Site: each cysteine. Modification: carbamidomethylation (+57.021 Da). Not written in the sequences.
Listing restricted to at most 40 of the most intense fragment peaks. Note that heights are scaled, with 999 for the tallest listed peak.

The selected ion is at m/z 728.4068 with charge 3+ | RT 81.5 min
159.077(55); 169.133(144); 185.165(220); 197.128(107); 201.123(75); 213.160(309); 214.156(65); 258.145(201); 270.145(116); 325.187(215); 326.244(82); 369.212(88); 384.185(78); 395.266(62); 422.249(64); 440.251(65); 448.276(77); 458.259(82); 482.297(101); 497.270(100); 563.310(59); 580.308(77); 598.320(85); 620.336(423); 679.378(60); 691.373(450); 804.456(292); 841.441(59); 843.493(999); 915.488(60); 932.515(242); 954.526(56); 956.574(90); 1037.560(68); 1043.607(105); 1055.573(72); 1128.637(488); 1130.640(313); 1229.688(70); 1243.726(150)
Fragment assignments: 563.310 y5, 620.336 y6, 691.373 y7, 804.456 y8, 932.515 y9, 1128.637 y11, 1229.688 y12, 159.077 b2, 258.145 b3, 458.259 b5, 841.441 b9, 954.526 b10, 1055.573 b11, 915.488 y9-NH3, 440.251 b5-H2O, 1037.560 b11-H2O, 169.133 internal-PV-CO, 197.128 internal-PV, 201.123 internal-VT, 270.145 internal-PTA, 325.187 internal-PVQ, 384.185 internal-PTAN, 497.270 internal-PTANL, 598.320 internal-PTANLT
Rank 1: TGVVTPTANLTPVQLAGTTVSR (prob. 99%)
Modifications: none; Chemical formula: C94H163N27O32; Calculated mass: 2182.1957 Da; Mass error: +1.3 ppm; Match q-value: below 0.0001; Taxon: Streptococcus mutans; Observed mass: 2182.199 Da; Stretches of unproven order: T1-G2, V4-T5, P6-N9, P12-V13, T18-R22
Probably mixed in: VLLSSLPGAAVTSIK, charge 2, m/z 728.44; its peaks: 213.160 b2, 326.244 b3, 448.276 y4, 843.493 y9, 956.574 y10, 1043.607 y11, 1130.640 y12, 1243.726 y13

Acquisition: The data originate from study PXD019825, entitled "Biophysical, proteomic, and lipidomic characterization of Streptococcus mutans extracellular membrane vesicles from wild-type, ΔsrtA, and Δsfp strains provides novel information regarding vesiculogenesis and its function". The material is from Streptococcus mutans serotype C. Experimental condition: material: cytoplasmic membrane; medium: Terleckyj defined medium; genotype: wild type. Enzymatic digestion was performed using trypsin. The instrument was Q Exactive HF.